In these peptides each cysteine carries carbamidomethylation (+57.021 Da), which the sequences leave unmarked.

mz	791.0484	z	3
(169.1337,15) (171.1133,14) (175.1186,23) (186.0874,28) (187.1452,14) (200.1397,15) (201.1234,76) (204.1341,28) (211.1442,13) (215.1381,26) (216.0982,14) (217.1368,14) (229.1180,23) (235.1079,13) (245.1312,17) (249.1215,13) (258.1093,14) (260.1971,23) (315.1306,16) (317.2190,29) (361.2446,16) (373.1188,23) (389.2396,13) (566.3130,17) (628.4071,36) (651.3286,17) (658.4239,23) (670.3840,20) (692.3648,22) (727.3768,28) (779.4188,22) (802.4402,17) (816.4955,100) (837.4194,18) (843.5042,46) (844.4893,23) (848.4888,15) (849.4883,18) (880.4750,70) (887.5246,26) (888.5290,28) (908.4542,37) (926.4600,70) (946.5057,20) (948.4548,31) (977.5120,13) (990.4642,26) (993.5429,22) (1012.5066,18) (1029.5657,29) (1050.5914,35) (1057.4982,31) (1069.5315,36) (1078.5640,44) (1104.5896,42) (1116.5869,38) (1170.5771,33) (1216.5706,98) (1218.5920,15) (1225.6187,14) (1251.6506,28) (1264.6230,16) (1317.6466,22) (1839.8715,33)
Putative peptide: NAEFTFETEDASWSQGPLTLK
Est. probability: 85%
Competing matches: none of these (confidence 15%)
Mods: none
Chemical formula: C106H155N25O37
Explained intensity: 13%
Neutral mass: 2370.123 Da
Residues the ladder does not order: N1-A2, F4-A11, S14-Q15, G16-L18, L20-K21
Matched peaks:
mz,ion
843.50,y8
1116.59,y10
628.41,y6
1029.57,y9
186.09,b2
260.20,y2
361.24,y3
315.13,b3

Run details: In terms of species, the sample is from Danio rerio. Sample conditions: material: regenerating mandible tissue. enzyme=trypsin. Instrument: Q Exactive HF. These are deconvoluted peaks, so an ion of higher charge, the precursor included, can appear at its 1+ m/z.